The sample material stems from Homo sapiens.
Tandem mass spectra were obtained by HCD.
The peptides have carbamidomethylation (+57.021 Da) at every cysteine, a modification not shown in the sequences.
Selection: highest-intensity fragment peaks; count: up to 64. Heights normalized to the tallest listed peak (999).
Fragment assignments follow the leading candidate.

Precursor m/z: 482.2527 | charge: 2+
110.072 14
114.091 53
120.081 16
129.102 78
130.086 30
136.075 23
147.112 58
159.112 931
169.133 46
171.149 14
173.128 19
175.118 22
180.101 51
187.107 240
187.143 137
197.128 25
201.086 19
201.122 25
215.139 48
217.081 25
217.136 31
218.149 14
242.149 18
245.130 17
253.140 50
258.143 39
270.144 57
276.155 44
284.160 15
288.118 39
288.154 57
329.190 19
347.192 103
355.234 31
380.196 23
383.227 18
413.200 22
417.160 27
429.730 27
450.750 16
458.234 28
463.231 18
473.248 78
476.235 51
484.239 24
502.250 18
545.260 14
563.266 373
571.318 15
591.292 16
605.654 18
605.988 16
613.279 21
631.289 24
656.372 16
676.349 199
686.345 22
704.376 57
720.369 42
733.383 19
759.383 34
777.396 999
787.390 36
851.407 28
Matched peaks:
mz,ion
129.102,y1-H2O
130.086,y1-NH3
147.112,y1
159.112,a2
173.128,VT-CO internal
187.107,b2
187.143,TL-CO internal
197.128,TL-H2O internal
201.086,EA internal
201.122,VT internal
215.139,TL internal
217.081,SE internal
258.143,y2-H2O
270.144,b3-H2O
276.155,y2
288.118,SEA internal
288.154,b3
347.192,y3
380.196,y7-H2O^2
383.227,b4-H2O
417.160,SEAE internal
429.730,y8-H2O^2
473.248,precursor-H2O^2
476.235,y4
545.260,y5-H2O
563.266,y5
676.349,y6
759.383,y7-H2O
777.396,y7
Assignment: SVTLSEAEK (prob. 99%)
Chemical formula: C40H70N10O17
Calculated mass: 962.4920 Da
Mass error: -1.2 ppm
Share of listed intensity explained: 81%
Source protein: Exosome complex component RRP42 (EXOSC7, Q15024)
Residues: 3-11
Protein's organism: Homo sapiens
Residues whose order the peaks leave open: S1-V2